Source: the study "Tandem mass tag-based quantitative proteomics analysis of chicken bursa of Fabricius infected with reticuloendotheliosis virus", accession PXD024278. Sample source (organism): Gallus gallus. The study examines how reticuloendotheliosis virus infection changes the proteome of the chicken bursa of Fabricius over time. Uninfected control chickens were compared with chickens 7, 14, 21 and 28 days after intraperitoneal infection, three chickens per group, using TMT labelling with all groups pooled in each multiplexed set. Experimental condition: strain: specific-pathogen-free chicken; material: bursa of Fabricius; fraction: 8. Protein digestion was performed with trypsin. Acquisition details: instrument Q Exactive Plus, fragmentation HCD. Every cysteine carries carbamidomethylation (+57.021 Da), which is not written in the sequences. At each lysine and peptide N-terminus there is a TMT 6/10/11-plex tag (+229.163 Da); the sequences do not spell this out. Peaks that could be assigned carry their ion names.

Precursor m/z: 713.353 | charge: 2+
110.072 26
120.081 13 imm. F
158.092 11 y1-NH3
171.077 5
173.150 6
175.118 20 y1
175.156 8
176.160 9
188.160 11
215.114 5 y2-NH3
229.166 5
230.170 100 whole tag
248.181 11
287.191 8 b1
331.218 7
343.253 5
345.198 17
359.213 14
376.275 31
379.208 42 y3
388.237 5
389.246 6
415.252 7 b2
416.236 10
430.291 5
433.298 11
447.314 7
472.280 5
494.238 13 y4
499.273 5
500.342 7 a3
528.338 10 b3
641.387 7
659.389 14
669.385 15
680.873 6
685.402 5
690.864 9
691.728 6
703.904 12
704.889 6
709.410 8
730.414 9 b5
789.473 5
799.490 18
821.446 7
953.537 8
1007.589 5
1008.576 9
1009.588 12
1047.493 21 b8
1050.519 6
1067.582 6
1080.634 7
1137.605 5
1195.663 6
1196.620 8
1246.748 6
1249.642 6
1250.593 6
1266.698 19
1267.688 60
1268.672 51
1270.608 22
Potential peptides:
1. GQLMASDDFGR | 99%
Modifications: only the fixed ones
Monoisotopic mass: 1424.6921 Da
Bonds covered: 7 of 10
Order not fixed by the main ion series: M4-A5, S6-D7, F9-G10